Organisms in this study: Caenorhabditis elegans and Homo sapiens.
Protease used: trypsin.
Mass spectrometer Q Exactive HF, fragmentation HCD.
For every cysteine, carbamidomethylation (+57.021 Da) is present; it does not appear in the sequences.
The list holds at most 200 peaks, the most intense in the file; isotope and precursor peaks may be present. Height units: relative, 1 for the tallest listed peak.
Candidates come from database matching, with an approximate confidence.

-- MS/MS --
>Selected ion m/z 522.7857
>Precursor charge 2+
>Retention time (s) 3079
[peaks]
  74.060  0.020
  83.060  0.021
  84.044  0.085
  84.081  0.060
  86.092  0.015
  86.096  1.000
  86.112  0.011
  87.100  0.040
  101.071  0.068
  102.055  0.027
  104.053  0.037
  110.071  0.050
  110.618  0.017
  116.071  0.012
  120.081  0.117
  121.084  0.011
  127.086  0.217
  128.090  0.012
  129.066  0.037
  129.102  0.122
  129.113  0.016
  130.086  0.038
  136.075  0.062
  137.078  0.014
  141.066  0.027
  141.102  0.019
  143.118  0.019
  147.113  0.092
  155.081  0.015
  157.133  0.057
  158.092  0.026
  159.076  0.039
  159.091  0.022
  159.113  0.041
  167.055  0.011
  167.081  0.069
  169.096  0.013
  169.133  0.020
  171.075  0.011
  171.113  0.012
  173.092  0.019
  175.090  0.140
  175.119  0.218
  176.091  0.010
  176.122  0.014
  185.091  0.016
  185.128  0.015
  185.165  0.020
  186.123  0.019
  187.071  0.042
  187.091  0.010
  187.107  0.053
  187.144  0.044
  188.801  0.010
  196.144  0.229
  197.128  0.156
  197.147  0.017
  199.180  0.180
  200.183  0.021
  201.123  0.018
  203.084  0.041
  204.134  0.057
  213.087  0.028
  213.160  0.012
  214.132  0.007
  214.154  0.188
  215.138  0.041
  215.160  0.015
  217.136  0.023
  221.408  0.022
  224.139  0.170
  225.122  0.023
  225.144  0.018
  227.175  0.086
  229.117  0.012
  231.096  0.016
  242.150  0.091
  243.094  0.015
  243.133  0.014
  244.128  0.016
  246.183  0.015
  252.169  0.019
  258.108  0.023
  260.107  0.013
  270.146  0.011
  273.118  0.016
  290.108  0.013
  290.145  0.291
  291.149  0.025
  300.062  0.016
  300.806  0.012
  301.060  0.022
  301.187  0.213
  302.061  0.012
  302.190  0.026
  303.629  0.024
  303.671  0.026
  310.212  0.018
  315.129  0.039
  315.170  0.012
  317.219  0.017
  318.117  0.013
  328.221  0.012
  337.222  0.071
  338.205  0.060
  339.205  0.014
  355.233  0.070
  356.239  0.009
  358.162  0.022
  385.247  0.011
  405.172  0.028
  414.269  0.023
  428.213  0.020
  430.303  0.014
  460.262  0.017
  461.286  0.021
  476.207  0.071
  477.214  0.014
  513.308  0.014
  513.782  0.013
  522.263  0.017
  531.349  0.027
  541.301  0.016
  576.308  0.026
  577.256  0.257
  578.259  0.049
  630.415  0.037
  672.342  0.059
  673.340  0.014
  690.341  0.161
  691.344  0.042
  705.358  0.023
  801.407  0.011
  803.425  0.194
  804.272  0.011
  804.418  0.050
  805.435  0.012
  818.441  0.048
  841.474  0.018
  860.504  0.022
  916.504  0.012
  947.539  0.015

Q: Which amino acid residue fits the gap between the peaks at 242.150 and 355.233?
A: Taking the difference yields 113.083, in agreement with leucine or isoleucine (L/I), residue mass 113.084.

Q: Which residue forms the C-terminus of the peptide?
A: R, that is, arginine.

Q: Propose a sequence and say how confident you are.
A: QLLLTADDR (0.99)

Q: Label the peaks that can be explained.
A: y1 = 175.119, y2 = 290.145, y3 = 405.172, y4 = 476.207, y5 = 577.256, y6 = 690.341, y7 = 803.425, y8 = 916.504, b2 = 242.150, b3 = 355.233, y1-NH3 = 158.092, y2-NH3 = 273.118, b2-H2O = 224.139, b2-NH3 = 225.122, b3-H2O = 337.222, b3-NH3 = 338.205, a1 = 101.071, a2 = 214.154, prec-H2O 2+ = 513.782, internal TA-H2O = 155.081, internal AD-CO = 159.076, internal TA = 173.092, internal AD = 187.071, internal LT-CO = 187.144, internal LT-H2O = 197.128, internal LL-CO = 199.180, internal LT = 215.138, internal LL = 227.175, internal LLT-H2O = 310.212, internal LLT = 328.221, immonium T = 74.060, immonium Q-NH3 = 84.044, immonium L/I = 86.096, immonium R = 129.113, immonium L/I iso1 = 87.100, y1 iso1 = 176.122, internal LL-CO iso1 = 200.183, a2 iso1 = 215.160, b2-H2O iso1 = 225.144, y2 iso1 = 291.149, b3-NH3 iso1 = 339.205, b3 iso1 = 356.239, y4 iso1 = 477.214, y5 iso1 = 578.259, y6 iso1 = 691.344

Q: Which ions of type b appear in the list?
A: b2 and b3.

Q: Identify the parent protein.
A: Fructose-bisphosphate aldolase A (ALDOA, P04075, Homo sapiens), residues 61 to 69.